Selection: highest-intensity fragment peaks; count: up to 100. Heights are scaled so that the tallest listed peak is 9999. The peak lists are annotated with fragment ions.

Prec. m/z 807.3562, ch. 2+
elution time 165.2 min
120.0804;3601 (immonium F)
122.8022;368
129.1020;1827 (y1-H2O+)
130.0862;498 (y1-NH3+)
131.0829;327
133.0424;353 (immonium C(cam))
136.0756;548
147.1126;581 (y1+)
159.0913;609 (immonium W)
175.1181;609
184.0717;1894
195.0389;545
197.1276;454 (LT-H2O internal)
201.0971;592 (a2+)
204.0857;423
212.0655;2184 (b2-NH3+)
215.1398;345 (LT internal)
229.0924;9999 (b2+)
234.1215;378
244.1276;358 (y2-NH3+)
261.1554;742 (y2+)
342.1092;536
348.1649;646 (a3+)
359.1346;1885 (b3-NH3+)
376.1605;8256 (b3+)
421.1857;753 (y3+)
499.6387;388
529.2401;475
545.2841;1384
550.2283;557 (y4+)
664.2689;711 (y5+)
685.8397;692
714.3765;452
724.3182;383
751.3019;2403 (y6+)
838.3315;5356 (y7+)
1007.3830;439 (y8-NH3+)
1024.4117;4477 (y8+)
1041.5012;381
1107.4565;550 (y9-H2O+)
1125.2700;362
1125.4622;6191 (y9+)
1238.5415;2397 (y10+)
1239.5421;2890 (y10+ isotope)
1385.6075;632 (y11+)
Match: NNFLTWSSNEC[Carbamidomethyl]NK [near certain, 99%]
Monoisotopic mass: 1612.6940 Da | Matched intensity: 86% | Backbone bonds with an ion: 11 of 12 | Taxon: Homo sapiens | Precursor neutral mass: 1612.698 Da

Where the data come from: The specimen is from Homo sapiens. Sample conditions: fraction: 09. Fragmentation = HCD.